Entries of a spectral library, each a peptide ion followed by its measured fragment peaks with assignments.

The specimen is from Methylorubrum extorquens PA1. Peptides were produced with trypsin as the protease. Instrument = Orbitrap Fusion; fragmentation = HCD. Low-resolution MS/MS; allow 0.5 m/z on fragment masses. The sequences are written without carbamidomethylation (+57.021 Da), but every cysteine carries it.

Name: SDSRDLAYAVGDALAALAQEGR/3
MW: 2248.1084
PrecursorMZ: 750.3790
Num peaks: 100
136.2 30 Y immonium
185.2 10 b2-H2O
232.2 27 y2
235.1 16
272.2 20
337.6 11
343.3 23 y3-H2O
361.0 15
420.7 17
426.6 15
442.0 11
455.1 9
456.1 11
466.0 16
467.8 17
472.1 16
481.0 11
489.2 49 y4
490.2 36
525.6 15
526.6 10
539.5 18
554.2 13
557.3 16
560.1 73 y5
561.4 13 b5
567.5 15
575.1 10
580.0 11
587.0 12
596.3 15
597.2 16
599.5 10
611.8 16
612.6 12
618.5 10
621.7 10
625.7 20
626.3 13
627.6 12
636.2 13 y13^2+
652.0 18
656.4 10 b6-H2O or y6-NH3
659.1 14
659.9 10
661.2 31 b13^2+
661.8 11
670.0 10
673.4 74 y6
674.4 19
682.9 24
685.5 11
687.8 14
695.0 13
698.5 10
703.9 15
705.0 16
710.5 13
716.1 34
719.6 11
724.4 16
725.6 12
729.3 14
731.2 17
732.5 49
733.3 28
734.0 26
738.7 87
739.8 10
743.1 12
744.6 100
745.4 38
746.4 17
784.9 9
786.3 10
806.6 11
815.5 69 y8
816.6 28 y8 iso1
821.5 20
825.6 10
849.8 12
853.8 11
857.0 14
858.6 12
863.5 14
872.8 10
876.4 21
908.6 26 b8
915.5 12
928.5 39 y9
929.5 13 y9 iso1
979.6 32 b9
980.6 14
1000.9 10
1078.7 16 b10
1135.7 12 b11
1171.6 12 y12
1172.7 13
1321.7 25 b13
1322.7 10 b13 iso1
Confidence: 0.99

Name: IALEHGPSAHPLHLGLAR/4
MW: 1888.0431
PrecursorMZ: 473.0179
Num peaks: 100
110.2 23 H immonium
120.2 9
127.4 9
129.1 11
143.3 9
157.1 36 a2 or y1-H2O
164.1 9
171.1 12
173.1 10
183.2 14
185.2 29 b2
190.1 18
199.2 21
200.1 17
201.1 8
227.1 66
228.2 73 y2-H2O
229.1 17
246.2 11 y2
267.1 10
273.1 8
284.2 16
286.1 11
303.3 12
333.9 26
356.3 12
357.2 27
358.2 7
381.1 10
383.6 10
388.1 8
393.2 13
394.4 8
399.5 12
412.2 17
414.8 11
416.2 26 y4
417.1 19
418.4 11
419.2 17
420.3 11
421.7 10
429.4 11
430.3 63
432.4 21
433.2 9
436.8 13
438.8 45 b9^2+
439.9 8
441.7 9
442.7 9
444.8 14
449.6 9
450.5 9
451.4 20
454.9 10
456.3 13
464.5 9
467.1 10
488.4 100 y14^3+
489.2 11
491.7 8
498.6 12
507.4 14 b10^2+ or y9^2+
508.5 12
518.2 17
525.3 21
529.3 32 y5
531.4 17
542.7 20
556.3 15
560.3 13
569.5 29
581.4 9
582.5 9
587.4 26
593.1 92 y17^3+
603.3 8
614.5 8
633.4 21
635.1 33 y12^2+
648.7 8 y6-H2O
655.4 13
656.9 9
663.7 34 y13^2+
664.5 13
666.6 28 y6
667.6 9 y6 iso1
685.6 9
690.5 10
692.4 10
732.0 21 y14^2+
733.3 15
739.4 8
779.8 20
780.7 11
796.8 10 y15^2+
876.7 38 y8
877.7 16 y8 iso1
1013.6 12 b10 or y9
Confidence: 0.99

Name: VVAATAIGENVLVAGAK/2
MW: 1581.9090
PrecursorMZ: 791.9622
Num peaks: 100
130.1 8 y1-NH3
136.2 5
143.1 6
147.1 6 y1
171.2 24 a2
173.2 9
199.2 30 b2
207.0 6
226.2 7
242.1 6
244.2 8
270.1 28 b3
275.1 13 y3
297.2 16
313.3 5 a4
315.0 13
325.1 12
341.2 10 b4
343.2 13
346.3 18 y4
369.9 8
372.8 6
382.3 9
396.0 7
397.2 7
410.2 5
411.4 7
414.2 22 a5
415.1 5
424.2 27 b5-H2O
425.3 5 b5-H2O iso1
428.4 5
442.3 12 b5
445.2 16 y5
456.2 8
468.3 10
485.1 12
495.2 23 b6-H2O
496.3 11
509.4 6
513.3 23 b6
521.1 10
527.4 12
529.3 5
558.3 13 y6
565.1 5
566.5 5
575.3 6
599.8 7
608.3 5 b7-H2O
612.4 7
635.6 5
639.5 6 y7-H2O
644.3 5
657.5 13 y7
659.8 5
676.9 6
681.0 8
685.5 8
729.2 7
730.6 9
738.1 5
740.9 18
744.0 6
746.0 9
752.1 12
754.2 10
758.3 8
762.8 9
763.8 5
765.6 6
766.5 7
771.6 20 y8
773.6 8
774.4 18
775.3 10
779.9 10
782.4 8
783.3 30
785.6 27
808.4 7
829.0 9
834.7 6
895.5 7
898.8 7
900.6 19 y9
939.5 11
957.6 100 y10
958.6 30 y10 iso1
959.8 9
974.9 5
992.7 5
1024.5 5
1070.6 34 y11
1071.6 10 y11 iso1
1141.6 21 y12
1142.6 10 y12 iso1
1242.8 20 y13
1244.0 6 y13 iso1
1385.9 5
Confidence: 0.99

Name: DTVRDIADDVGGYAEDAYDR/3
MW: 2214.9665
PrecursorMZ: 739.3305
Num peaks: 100
136.1 100 Y immonium
137.1 10
169.2 6
175.1 18 y1
187.2 8
189.1 6 a2
193.2 8
201.1 8
207.1 9
215.1 6
221.0 8
231.1 6
235.2 8
250.1 6
272.5 10
278.1 17
283.8 5
285.2 8
290.2 18 y2
302.1 19
321.1 5
336.6 16
349.2 8
377.6 5
387.2 5
408.0 5
420.0 5
444.1 5
450.5 5
453.2 25 y3
454.3 12
478.2 5
492.2 12
501.5 38 b9^2+
524.3 36 y4
525.3 15 y4 iso1
527.6 15
528.5 6
536.9 7
550.9 6 b10^2+
558.6 5
570.9 6
579.4 11 b11^2+
585.2 6
586.7 6
608.0 15 b12^2+
608.7 11 y11^2+
609.3 5
634.7 6
639.2 47 y5
640.2 32
643.1 6
645.4 5
671.5 7
676.1 8
686.5 5
687.6 5
700.5 11 b6
701.5 12
702.4 5
705.1 7
705.8 6
722.5 8
727.8 21
733.6 11 p-H2O^3+
734.2 11
749.5 6
750.4 11
751.4 6
768.5 60 y6
769.4 29 y6 iso1
771.4 22 b7
773.3 14
785.4 5
786.4 5
826.0 5
839.3 93 y7
840.4 49 y7 iso1
841.4 7
869.3 8
886.4 15 b8
887.4 9 b8 iso1
898.5 5
954.5 5
958.8 6
969.7 5
1001.5 88 b9
1002.6 73
1003.5 17
1059.5 14 y9
1099.6 11
1100.7 19 b10
1101.7 11 b10 iso1
1116.4 31 y10
1117.6 30
1119.2 5
1157.5 11 b11
1158.8 5
1214.6 30 b12
1215.6 23
Confidence: 0.99

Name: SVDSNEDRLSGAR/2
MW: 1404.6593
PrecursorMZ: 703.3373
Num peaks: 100
136.1 1
158.1 2 y1-NH3
159.1 15 a2
175.1 13 y1
187.1 4 b2
190.1 9
202.2 3
216.1 1
228.2 1
252.1 1
286.2 2 y3-NH3
287.1 2
302.1 2 b3
303.3 2
310.1 1
313.2 1
321.7 2
328.0 2
330.3 40 y6^2+
349.3 2
353.2 1
354.1 2
371.2 5 b4-H2O
373.2 1
387.7 12 y7^2+
389.1 4 b4
390.2 3 y4
402.0 3
417.1 1
433.2 1
435.9 2
452.5 2
471.6 2
485.2 3
488.1 1
500.9 5
503.2 9 b5 or y5
504.2 3
520.4 2
532.2 13
543.8 4
544.4 2
549.2 1
552.9 100 y10^2+
553.9 7
561.2 2
565.1 2
575.5 2
601.5 4
602.2 6
610.5 10 y11^2+
632.2 2 b6
642.3 5 y6-NH3
649.9 4
651.7 2
659.4 9 y6
660.4 3 y6 iso1
670.7 2
672.5 2
673.9 4
679.4 1
682.8 6
685.3 4
686.2 3
688.3 7
689.0 3
694.6 41 p-H2O^2+
695.4 3
705.5 4
714.8 2
716.8 2
747.3 4 b7
757.4 2 y7-NH3
758.2 1
774.4 4 y7
886.5 5
887.5 1
903.4 2
930.7 3
981.4 1
1000.7 2
1016.6 3 b9
1017.6 2
1044.5 1
1045.5 2
1087.6 5 y10-NH3
1088.5 1 y10-NH3 iso1
1103.8 2
1104.8 1
1159.5 3
1160.6 3
1181.9 1
1184.7 1
1186.5 2
1202.5 7 y11-NH3
1203.5 4 y11-NH3 iso1
1204.7 2
1231.6 10 b12
1232.6 4 b12 iso1
1249.6 3
Confidence: 0.99